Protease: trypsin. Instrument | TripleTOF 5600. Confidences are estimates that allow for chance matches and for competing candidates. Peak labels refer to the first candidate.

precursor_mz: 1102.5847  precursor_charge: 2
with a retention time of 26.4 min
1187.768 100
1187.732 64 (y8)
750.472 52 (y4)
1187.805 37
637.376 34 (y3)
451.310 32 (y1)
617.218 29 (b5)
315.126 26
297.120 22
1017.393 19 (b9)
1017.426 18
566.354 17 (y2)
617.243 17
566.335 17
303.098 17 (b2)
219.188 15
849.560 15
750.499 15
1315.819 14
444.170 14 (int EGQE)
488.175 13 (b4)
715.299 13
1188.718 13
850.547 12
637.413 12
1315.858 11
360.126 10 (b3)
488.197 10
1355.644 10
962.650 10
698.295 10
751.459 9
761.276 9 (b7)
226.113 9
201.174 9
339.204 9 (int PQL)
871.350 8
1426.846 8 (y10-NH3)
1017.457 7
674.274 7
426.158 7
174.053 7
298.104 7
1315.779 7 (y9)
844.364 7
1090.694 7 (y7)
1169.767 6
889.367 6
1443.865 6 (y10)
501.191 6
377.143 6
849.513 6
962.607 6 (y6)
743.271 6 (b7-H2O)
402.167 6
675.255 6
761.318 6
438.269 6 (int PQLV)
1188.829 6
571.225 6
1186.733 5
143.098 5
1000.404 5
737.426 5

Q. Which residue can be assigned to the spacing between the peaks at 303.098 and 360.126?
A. The spacing of 57.028 matches glycine (G), whose residue mass is 57.021.

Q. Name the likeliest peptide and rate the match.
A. [Acetyl]-MEGQEGSQQPQLVLADK[iTRAQ8plex] [99%]

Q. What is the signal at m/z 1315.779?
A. m/z 1315.779, ion y9, the last 9 residues (QPQLVLADK), charge 1+.

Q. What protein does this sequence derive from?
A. 26S proteasome regulatory subunit RPN7 (Ahy_B01g054157, A0A445ATF2), residues 1 to 17 (not unique: other genes encoding it, 1).

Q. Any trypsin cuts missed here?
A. No.